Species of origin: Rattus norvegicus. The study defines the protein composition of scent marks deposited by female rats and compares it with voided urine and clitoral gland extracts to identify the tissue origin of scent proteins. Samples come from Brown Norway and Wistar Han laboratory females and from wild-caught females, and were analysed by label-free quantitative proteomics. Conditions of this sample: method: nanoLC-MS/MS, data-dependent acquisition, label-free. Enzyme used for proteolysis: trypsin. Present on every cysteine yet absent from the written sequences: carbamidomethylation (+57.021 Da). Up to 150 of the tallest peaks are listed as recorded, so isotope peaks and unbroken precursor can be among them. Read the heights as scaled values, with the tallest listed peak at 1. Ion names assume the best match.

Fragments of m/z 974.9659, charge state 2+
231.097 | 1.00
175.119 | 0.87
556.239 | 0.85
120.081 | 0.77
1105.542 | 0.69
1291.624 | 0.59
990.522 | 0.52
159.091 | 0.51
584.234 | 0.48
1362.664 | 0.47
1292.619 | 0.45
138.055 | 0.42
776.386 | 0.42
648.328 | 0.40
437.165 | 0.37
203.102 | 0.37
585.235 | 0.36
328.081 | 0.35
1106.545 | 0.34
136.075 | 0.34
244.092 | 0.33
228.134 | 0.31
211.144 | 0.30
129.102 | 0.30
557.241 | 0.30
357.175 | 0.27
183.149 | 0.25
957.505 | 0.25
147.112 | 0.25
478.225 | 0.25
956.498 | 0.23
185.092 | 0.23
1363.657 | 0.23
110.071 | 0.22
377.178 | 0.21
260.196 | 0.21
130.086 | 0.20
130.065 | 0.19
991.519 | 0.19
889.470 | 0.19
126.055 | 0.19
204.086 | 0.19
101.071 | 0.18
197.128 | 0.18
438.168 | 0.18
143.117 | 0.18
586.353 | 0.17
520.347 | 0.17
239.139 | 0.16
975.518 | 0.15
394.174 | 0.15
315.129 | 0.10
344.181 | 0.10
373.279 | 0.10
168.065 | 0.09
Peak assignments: imm(Q) 101.071, imm(W) 159.091, y1+ 175.119, a2+ 203.102, int. LN 228.134, b2+ 231.097, int. NE 244.092, int. NEA 315.129, b3+ 344.181, int. ELN 357.175, y3+ 377.178, y4+ 478.225, y6+ 648.328, y7+ 776.386, y8+ 889.470, y9+ 990.522, y9+ M+1 991.519, y10+ 1105.542, y10+ M+1 1106.545, y11+ 1291.624, y11+ M+1 1292.619, y12+ 1362.664, y12+ M+1 1363.657
First choice: TELNEAWDTLQGLTSDR (prob. 99%)
Modifications: none
Share of listed intensity explained: 51%
Backbone bonds with an ion: 12 of 16
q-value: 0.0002
Measured neutral mass: 1947.917 Da
Order taken from the database: T1-E2, N4-E5, G12-L13, S15-D16